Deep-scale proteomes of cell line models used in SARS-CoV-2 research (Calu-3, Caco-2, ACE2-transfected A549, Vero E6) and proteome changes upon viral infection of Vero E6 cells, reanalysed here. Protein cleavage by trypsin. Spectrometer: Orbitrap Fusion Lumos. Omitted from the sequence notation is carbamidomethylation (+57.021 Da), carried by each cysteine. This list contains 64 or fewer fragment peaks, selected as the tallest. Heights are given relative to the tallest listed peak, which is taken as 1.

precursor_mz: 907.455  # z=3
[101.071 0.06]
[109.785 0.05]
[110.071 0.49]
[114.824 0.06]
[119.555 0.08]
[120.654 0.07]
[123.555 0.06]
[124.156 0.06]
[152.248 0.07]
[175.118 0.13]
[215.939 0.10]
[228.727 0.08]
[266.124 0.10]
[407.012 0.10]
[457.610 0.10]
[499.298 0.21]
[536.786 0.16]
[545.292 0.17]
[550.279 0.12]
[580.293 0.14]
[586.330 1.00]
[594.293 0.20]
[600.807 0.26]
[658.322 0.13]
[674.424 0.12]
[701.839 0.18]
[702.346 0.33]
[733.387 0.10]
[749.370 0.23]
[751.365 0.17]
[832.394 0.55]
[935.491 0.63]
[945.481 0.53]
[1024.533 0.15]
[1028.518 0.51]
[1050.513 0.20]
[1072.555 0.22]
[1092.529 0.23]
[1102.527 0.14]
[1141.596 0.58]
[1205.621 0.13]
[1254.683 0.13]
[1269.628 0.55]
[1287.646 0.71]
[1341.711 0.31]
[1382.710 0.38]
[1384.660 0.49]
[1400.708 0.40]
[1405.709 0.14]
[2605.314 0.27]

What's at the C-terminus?
Arginine (R).

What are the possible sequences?
DPGEVRPDIAHQSLLM(+15.99)LMDSPLNR
Certainty: 99%

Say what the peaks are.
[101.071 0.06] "Imm-Q"
[109.785 0.05] "unassigned"
[110.071 0.49] "Imm-H"
[114.824 0.06] "unassigned"
[119.555 0.08] "unassigned"
[120.654 0.07] "unassigned"
[123.555 0.06] "unassigned"
[124.156 0.06] "unassigned"
[152.248 0.07] "unassigned"
[175.118 0.13] "y1"
[215.939 0.10] "unassigned"
[228.727 0.08] "unassigned"
[266.124 0.10] "internal HQ"
[407.012 0.10] "unassigned"
[457.610 0.10] "unassigned"
[499.298 0.21] "y4"
[536.786 0.16] "unassigned"
[545.292 0.17] "unassigned"
[550.279 0.12] "unassigned"
[580.293 0.14] "unassigned"
[586.330 1.00] "y5"
[594.293 0.20] "b11++"
[600.807 0.26] "unassigned"
[658.322 0.13] "b12++"
[674.424 0.12] "unassigned"
[701.839 0.18] "b13++"
[702.346 0.33] "unassigned"
[733.387 0.10] "unassigned"
[749.370 0.23] "b14-H2O++"
[751.365 0.17] "b7"
[832.394 0.55] "y7"
[935.491 0.63] "unassigned"
[945.481 0.53] "y8"
[1024.533 0.15] "unassigned"
[1028.518 0.51] "y9-CH4SO"
[1050.513 0.20] "b10"
[1072.555 0.22] "unassigned"
[1092.529 0.23] "y9"
[1102.527 0.14] "b20-H2O++"
[1141.596 0.58] "y10-CH4SO"
[1205.621 0.13] "unassigned"
[1254.683 0.13] "y11-CH4SO"
[1269.628 0.55] "unassigned"
[1287.646 0.71] "unassigned"
[1341.711 0.31] "y12-CH4SO"
[1382.710 0.38] "unassigned"
[1384.660 0.49] "b13-H2O"
[1400.708 0.40] "unassigned"
[1405.709 0.14] "y12"
[2605.314 0.27] "y23"

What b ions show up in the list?
b7, b10, b11, b12 and b13.